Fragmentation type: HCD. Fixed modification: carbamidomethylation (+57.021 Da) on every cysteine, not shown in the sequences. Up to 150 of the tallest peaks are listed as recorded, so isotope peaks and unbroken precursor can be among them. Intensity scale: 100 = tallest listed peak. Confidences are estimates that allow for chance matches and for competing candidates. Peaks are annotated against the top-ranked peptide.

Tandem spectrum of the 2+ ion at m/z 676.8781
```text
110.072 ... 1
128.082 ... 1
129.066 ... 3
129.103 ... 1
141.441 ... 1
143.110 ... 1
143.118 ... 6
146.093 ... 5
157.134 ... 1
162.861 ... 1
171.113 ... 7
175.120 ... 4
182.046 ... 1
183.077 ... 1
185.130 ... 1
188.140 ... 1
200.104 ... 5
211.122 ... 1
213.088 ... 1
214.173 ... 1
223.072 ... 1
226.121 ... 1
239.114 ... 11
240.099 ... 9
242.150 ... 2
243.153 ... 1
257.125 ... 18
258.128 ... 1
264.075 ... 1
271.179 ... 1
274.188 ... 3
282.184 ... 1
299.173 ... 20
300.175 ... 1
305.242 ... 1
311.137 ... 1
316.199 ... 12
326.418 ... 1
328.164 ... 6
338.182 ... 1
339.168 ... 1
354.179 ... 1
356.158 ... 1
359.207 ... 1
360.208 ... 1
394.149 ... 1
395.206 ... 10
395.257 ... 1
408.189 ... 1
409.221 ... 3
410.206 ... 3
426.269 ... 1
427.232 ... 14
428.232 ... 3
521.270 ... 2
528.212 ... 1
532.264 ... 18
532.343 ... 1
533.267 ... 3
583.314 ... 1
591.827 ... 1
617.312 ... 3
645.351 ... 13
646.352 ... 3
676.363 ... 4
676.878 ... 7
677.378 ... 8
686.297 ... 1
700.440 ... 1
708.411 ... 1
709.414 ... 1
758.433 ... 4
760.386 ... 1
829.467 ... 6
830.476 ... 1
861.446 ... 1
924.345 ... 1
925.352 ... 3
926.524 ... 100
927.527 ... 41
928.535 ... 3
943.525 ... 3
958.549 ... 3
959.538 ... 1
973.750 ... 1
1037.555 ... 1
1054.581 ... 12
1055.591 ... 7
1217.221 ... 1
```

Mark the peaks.
175.120 [y(1) +R], 338.182 [y(2) +Y], 395.206 [y(3) +G], 532.264 [y(4) +H], 645.351 [y(5) +I], 758.433 [y(6) +L], 829.467 [y(7) +A], 926.524 [y(8) +P], 1054.581 [y(9) +Q], 591.827 [y(10)(2+) +Q], 171.113 [b(2) +VA], 299.173 [b(3) +Q], 427.232 [b(4) +Q], 708.411 [b(7) +PAL], 958.549 [b(9) +IH], 1037.555 [y(9)-NH3], 583.314 [y(10)-NH3(2+)], 409.221 [b(4)-H2O], 410.206 [b(4)-NH3], 143.118 [a(2)], 271.179 [a(3)], 676.878 [p(2+)], 157.134 [int AL-CO], 185.130 [int AL], 200.104 [int AQ], 226.121 [int QP], 257.125 [int QQ], 282.184 [int PAL], 328.164 [int AQQ], 354.179 [int QQP], 110.072 [Imm-H], 258.128 [int QQ M+1], 300.175 [b(3) M+1], 428.232 [b(4) M+1], 533.267 [y(4) M+1], 646.352 [y(5) M+1], 677.378 [p(2+) M+1], 709.414 [b(7) M+1], 830.476 [y(7) M+1], 927.527 [y(8) M+1], 928.535 [y(8) M+2], 1055.591 [y(9) M+1]

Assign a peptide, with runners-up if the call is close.
VAQQPALIHGYR
Certainty: near certain, 99%
Lower-ranked matches: none

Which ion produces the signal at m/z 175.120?
Peak at m/z 175.120, assigned y(1): the last residue (R), charge 1+.

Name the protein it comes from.
ATP-dependent (S)-NAD(P)H-hydrate dehydratase (NAXD, Q8IW45), residues 188 to 199.

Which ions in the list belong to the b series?
b2, b3, b4, b7 and b9.